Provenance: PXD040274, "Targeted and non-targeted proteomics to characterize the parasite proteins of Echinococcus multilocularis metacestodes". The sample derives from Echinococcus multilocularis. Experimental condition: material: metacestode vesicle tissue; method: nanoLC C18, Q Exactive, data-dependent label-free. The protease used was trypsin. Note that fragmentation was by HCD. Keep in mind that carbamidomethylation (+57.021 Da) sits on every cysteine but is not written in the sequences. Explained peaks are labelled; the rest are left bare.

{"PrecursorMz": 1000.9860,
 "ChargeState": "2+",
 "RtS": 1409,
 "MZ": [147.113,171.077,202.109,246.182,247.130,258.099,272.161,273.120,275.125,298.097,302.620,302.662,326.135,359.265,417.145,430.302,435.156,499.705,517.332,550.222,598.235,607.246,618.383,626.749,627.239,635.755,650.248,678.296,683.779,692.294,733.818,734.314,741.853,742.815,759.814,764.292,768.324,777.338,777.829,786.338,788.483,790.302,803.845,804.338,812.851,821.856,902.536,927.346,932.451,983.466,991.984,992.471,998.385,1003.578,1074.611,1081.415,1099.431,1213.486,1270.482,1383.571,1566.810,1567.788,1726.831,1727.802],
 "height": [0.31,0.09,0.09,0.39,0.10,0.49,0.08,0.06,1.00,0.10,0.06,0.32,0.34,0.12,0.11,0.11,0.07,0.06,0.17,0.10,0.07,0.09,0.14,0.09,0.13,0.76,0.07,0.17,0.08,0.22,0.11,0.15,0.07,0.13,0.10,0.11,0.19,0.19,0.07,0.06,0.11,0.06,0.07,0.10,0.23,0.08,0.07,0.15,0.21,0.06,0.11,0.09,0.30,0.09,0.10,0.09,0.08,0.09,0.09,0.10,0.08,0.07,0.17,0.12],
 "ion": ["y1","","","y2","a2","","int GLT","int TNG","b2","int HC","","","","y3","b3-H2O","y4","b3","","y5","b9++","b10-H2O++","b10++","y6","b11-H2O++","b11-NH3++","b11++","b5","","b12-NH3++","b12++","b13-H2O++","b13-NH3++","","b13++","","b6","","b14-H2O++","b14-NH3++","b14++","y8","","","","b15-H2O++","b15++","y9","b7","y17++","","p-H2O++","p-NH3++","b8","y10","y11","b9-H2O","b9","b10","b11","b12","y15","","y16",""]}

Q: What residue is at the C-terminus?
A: K (lysine).

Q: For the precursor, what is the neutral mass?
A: Neutral mass: 1999.957 Da; formula: (m/z − 1.00728) × 2.

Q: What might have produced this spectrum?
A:
- HHCSQNYATNGLTSAIVK - high, 99%

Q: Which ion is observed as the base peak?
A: What appears at m/z 275.125 is b2, namely the first 2 residues (HH), charge 1+.

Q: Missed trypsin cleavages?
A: No site was missed.